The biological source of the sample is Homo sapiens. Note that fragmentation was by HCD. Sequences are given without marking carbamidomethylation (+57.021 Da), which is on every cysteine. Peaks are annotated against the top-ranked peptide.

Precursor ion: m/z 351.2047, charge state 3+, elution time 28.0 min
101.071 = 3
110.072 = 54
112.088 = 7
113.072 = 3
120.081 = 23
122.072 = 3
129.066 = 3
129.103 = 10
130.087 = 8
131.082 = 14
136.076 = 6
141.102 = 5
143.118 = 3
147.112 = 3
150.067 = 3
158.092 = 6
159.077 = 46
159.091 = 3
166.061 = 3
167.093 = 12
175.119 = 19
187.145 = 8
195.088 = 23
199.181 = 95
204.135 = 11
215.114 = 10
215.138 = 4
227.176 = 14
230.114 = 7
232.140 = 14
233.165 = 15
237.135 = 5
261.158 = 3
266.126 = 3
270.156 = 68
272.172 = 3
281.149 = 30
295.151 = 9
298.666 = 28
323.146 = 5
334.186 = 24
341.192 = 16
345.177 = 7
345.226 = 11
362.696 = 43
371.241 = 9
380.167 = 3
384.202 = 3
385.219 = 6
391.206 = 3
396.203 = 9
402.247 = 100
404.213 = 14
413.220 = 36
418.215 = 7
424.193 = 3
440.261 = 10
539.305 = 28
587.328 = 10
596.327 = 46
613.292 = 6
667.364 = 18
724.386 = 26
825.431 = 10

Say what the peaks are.
175.119 = y1; 232.140 = y2; 345.226 = y3; 402.247 = y4; 539.305 = y5; 270.156 = y5++; 596.327 = y6; 298.666 = y6++; 667.364 = y7; 334.186 = y7++; 724.386 = y8; 362.696 = y8++; 825.431 = y9; 413.220 = y9++; 227.176 = b2; 158.092 = y1-NH3; 215.114 = y2-NH3; 385.219 = y4-NH3; 404.213 = y9-H2O++; 199.181 = a2; 101.071 = int(GA-CO); 129.066 = int(GA); 131.082 = int(TG-CO); 159.077 = int(TG); 167.093 = int(GH-CO); 187.145 = int(IT-CO); 195.088 = int(GH); 215.138 = int(IT); 230.114 = int(TGA); 266.126 = int(AGH); 323.146 = int(GAGH); 110.072 = Imm-H; 112.088 = Imm-R-NH3

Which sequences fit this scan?
LITGAGHGIGR
Probability correct: 0.99
Alternatives: none close

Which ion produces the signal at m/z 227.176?
m/z 227.176 is labelled b2, which refers to the first 2 residues (LI), charge 1+.